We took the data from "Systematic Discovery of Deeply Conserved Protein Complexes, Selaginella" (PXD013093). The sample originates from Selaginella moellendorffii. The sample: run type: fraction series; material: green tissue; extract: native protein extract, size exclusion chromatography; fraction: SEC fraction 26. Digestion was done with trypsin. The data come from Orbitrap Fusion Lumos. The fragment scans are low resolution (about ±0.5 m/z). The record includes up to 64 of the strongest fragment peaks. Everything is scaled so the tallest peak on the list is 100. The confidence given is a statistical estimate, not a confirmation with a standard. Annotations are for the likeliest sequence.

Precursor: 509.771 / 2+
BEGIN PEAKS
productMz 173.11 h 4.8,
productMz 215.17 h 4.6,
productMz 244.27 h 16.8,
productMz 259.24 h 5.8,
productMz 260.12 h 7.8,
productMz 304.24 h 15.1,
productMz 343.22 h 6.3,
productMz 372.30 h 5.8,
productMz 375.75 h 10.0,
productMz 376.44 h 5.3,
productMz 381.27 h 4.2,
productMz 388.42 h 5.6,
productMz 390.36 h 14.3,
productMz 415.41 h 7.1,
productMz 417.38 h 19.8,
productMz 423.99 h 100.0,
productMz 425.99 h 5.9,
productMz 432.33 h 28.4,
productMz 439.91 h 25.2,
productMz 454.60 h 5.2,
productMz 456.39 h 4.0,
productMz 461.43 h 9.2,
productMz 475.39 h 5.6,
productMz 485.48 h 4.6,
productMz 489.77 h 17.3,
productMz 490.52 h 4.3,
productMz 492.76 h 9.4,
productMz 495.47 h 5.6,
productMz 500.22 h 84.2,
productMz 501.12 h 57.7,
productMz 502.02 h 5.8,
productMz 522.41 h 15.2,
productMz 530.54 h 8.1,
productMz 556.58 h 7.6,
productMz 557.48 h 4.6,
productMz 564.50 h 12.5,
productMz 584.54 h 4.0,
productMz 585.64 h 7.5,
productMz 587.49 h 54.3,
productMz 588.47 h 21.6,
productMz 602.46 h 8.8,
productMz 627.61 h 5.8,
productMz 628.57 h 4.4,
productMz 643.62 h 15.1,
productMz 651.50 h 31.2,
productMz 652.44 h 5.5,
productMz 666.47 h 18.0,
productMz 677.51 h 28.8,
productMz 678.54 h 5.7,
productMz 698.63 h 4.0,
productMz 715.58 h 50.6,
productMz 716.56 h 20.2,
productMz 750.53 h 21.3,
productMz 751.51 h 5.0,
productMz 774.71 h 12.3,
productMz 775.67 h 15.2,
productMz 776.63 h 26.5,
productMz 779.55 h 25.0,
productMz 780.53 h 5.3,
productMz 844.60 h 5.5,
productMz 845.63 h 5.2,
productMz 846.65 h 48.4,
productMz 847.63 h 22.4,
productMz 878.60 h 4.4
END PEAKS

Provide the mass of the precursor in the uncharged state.
Take the m/z, subtract 1.00728, multiply what remains by 2, and you get 1017.527 Da.

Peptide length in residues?
9 residues long.

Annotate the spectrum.
ion	m/z
y(7)++	423.99
y(5)+	587.49
y(6)+	715.58
y(7)+	846.65
b(4)+	432.33
y(7)+ isotope	847.63
y(5)+ isotope	588.47
y(6)+ isotope	716.56
y(3)+	417.38
y(2)+ or b(3)+	304.24
b(6)+	602.46
y(4)+	530.54
b(8)+	844.60
b(2)+	173.11
b(6)-H2O+	584.54

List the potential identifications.
1. TAMQGLIER: 0.99

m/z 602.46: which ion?
The peak at m/z 602.46 comes from b(6)+, that is, the first 6 residues (TAMQGL), charge 1+.